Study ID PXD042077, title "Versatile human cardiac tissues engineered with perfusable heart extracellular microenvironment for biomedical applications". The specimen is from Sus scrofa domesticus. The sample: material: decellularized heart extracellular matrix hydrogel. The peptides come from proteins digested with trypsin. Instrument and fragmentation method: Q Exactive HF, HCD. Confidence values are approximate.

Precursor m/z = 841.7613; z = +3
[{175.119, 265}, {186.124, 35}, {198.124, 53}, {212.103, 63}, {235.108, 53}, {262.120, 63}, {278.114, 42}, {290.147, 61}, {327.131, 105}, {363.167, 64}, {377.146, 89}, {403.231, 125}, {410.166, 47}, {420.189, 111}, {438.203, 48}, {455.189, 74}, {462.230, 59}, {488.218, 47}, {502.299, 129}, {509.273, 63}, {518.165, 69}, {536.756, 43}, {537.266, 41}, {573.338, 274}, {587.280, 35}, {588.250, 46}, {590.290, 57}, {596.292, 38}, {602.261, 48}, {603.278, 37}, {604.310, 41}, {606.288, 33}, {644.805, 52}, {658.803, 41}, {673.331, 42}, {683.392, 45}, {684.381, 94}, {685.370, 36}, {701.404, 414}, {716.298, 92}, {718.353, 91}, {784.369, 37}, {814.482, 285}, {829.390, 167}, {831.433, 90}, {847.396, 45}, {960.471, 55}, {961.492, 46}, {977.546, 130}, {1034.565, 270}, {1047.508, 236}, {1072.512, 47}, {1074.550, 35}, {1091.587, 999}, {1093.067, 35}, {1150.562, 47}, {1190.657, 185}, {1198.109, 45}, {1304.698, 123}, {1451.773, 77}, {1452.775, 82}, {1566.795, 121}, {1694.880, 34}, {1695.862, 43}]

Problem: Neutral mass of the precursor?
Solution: 2522.262 Da, which is the difference m/z − 1.00728 multiplied by 3.

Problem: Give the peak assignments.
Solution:
175.119: y1
290.147: y2
403.231: y3
502.299: y4
573.338: y5
814.482: y7
977.546: y8
1034.565: y9
1091.587: y10
1190.657: y11
1304.698: y12
1451.773: y13
1566.795: y14
1694.880: y15
1198.109: y21^2
455.189: b4
602.261: b5
716.298: b6
829.390: b7
1072.512: b9
536.756: b9^2
683.392: y6-H2O
509.273: y9-NH3^2
658.803: b11-NH3^2
198.124: a2
212.103: PN internal
262.120: FN internal
278.114: GGY internal
327.131: PND internal
377.146: NDF internal
1452.775: y13 13C

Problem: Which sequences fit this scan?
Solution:
- (+57.02)-APNDFNLKDFNVGGYIQAVLDR	90%

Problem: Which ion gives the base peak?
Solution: m/z 1091.587 is assigned as y10, that is, the last 10 residues (GGYIQAVLDR), charge 1+.